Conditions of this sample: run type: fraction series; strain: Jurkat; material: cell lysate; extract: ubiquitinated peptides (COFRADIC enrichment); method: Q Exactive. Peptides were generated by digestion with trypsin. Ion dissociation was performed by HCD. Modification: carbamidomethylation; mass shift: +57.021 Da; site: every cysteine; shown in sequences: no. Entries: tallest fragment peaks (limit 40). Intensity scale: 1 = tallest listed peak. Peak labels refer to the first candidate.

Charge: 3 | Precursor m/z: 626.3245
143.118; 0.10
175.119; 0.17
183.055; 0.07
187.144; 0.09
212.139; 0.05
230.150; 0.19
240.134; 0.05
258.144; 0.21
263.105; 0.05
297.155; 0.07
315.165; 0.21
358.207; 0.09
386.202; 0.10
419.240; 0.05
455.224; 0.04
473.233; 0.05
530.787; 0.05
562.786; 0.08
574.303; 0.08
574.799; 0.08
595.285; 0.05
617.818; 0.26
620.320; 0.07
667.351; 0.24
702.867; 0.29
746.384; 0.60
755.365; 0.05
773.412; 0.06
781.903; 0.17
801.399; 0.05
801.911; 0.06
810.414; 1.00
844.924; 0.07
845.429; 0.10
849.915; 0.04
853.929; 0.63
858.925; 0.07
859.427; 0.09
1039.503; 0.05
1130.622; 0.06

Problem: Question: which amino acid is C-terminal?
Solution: Residue: arginine (R).

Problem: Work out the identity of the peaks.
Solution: 175.119 -> y1 +R, 419.240 -> y3 +PF, 574.303 -> y11^2, 617.818 -> y12^2 +S, 667.351 -> y13^2 +V, 702.867 -> y14^2 +A, 746.384 -> y15^2 +S, 781.903 -> y16^2 +A, 810.414 -> y17^2 +G, 853.929 -> y18^2 +S, 258.144 -> b2 +[+42.0106]-KS, 315.165 -> b3 +G, 386.202 -> b4 +A, 473.233 -> b5 +S, 844.924 -> y18-H2O^2, 240.134 -> b2-H2O, 297.155 -> b3-H2O, 455.224 -> b5-H2O, 143.118 -> a1, 230.150 -> a2, 358.207 -> a4, 620.320 -> precursor-H2O^3, 574.799 -> y11^2 iso1, 845.429 -> y18-H2O^2 iso1

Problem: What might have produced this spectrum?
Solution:
1. [+42.0106]-KSGASAVSGGSGVSQRPFR 98%

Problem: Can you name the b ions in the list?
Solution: b2, b3, b4 and b5.

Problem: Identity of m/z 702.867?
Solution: The peak at m/z 702.867 is the ion y14^2, which here means the last 14 residues (AVSGGSGVSQRPFR), charge 2+.

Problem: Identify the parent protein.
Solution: RNA polymerase II elongation factor ELL (ELL, P55199), residues 190 to 208.